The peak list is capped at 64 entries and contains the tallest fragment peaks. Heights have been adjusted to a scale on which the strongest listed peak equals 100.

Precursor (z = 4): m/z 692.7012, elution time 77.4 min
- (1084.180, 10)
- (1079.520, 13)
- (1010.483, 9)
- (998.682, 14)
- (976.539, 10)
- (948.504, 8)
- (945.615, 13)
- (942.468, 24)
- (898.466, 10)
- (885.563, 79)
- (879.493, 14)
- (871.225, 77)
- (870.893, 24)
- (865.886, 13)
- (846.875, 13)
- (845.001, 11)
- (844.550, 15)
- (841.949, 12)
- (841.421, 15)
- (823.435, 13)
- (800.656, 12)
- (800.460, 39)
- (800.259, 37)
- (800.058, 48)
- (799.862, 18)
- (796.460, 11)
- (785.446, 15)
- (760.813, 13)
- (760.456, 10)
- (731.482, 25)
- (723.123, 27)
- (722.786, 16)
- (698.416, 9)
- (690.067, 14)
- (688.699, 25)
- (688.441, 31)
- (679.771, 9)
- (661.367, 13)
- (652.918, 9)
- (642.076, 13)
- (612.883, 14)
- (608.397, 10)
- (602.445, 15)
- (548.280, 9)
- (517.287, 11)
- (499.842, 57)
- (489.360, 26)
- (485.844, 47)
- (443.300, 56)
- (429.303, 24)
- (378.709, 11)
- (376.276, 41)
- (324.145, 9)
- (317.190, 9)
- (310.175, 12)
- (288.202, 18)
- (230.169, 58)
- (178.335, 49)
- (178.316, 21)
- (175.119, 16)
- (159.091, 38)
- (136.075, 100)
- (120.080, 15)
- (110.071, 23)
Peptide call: [+229.1629]-LK[+229.1629]GQIPEIK[+229.1629]QTLEILK[+229.1629] (prob. 0.99)
Modifications: a TMT 6/10/11-plex tag on the N-terminus, a TMT 6/10/11-plex tag on K2, a TMT 6/10/11-plex tag on K9 and a TMT 6/10/11-plex tag on K16 | Share of listed intensity explained: 34% | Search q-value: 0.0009 | Measured neutral mass: 2766.776 Da | Residues whose order the peaks leave open: L1-Q4, P6-E7, I8-Q10
Interpreted peaks:
  376.276 y(1) +K[+229.1629]
  489.360 y(2) +L
  602.445 y(3) +I
  731.482 y(4) +E
  945.615 y(6) +TL
  885.563 y(11)++
  443.300 b(4)++
  998.682 b(5) +I
  499.842 b(5)++
  612.883 b(7)++ +PE
  608.397 b(10)+++ +IK[+229.1629]Q
  642.076 b(11)+++ +T
  679.771 b(12)+++ +L
  722.786 b(13)+++ +E
  688.441 precursor-NH3++++
  230.169 intact tag
  723.123 b(13)+++ 13C

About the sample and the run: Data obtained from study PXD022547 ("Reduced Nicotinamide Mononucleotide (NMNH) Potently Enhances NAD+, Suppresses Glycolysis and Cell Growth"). Sample species: Homo sapiens. The digestion used trypsin. The fragmentation method was HCD, and the measurements were made on Orbitrap Fusion Lumos.